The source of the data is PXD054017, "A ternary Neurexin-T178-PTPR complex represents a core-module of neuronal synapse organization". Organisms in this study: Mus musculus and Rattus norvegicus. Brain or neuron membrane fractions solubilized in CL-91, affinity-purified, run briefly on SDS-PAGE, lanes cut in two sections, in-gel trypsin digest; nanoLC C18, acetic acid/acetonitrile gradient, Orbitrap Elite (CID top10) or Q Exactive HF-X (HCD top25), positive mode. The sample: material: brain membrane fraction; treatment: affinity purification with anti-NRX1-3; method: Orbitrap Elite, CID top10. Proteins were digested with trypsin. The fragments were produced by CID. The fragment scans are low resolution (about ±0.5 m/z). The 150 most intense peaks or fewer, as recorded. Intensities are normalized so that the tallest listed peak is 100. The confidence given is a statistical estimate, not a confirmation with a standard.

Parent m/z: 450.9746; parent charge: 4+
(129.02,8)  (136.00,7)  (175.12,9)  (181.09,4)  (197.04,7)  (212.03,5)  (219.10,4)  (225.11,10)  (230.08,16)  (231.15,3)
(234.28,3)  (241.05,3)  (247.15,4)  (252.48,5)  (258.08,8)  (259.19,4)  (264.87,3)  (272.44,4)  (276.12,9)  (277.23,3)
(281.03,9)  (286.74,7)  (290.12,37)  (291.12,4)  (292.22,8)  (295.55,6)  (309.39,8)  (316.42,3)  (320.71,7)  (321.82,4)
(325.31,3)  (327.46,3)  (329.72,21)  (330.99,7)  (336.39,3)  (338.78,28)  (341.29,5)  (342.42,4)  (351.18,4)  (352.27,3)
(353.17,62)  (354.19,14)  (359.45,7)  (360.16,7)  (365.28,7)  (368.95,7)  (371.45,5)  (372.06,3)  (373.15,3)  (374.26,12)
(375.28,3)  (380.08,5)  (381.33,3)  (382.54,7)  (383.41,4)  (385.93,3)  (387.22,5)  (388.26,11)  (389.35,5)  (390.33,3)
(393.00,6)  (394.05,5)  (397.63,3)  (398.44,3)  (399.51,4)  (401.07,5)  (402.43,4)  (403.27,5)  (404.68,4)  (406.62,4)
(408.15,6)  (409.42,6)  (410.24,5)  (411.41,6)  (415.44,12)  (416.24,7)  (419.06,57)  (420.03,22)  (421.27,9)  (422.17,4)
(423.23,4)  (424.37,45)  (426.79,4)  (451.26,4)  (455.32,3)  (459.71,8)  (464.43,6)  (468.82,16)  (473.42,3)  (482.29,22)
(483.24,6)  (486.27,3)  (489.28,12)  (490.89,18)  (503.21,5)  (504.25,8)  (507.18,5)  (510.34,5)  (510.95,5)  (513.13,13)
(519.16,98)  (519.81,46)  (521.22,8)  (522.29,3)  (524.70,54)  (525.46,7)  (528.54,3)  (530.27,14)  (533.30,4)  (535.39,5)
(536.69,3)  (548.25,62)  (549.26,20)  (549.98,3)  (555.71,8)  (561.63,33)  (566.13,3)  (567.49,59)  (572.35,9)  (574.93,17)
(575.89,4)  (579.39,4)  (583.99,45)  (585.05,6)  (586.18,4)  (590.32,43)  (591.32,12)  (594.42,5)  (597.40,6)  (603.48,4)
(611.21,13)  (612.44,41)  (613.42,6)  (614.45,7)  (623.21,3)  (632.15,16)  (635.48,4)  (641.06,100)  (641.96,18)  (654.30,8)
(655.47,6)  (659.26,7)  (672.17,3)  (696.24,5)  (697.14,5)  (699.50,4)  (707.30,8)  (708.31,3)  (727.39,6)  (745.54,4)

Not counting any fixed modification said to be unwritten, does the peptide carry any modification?
No, nothing to report.

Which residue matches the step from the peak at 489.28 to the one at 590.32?
The spacing comes out at 101.04. That corresponds to threonine (T), residue mass 101.05.

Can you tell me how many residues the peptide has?
17 residues long.

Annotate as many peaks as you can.
y4 (388.26), y5 (489.28), y6 (590.32), y9^2 (490.89), y10^2 (519.16), y11^2 (583.99), y12^2 (612.44), y13^2 (641.06), y15^3 (524.70), y16^3 (567.49), b2 (230.08), b4 (521.22), b5^2 (290.12), b9^2 (468.82), b13^2 (707.30), y6-H2O (572.35), b4-NH3 (504.25), b9-H2O^2 (459.71), b4+i (522.29), y6+i (591.32)

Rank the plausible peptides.
TKYQGGEGDFKTTGPSK
Conf.: very high

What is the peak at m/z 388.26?
Peak at m/z 388.26, assigned y4: the last 4 residues (GPSK), charge 1+.

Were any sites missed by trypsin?
The missed-cleavage count is 2, with no cut after K2 and K11.

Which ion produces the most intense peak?
The ion y13^2 accounts for m/z 641.06: the last 13 residues (GGEGDFKTTGPSK), charge 2+.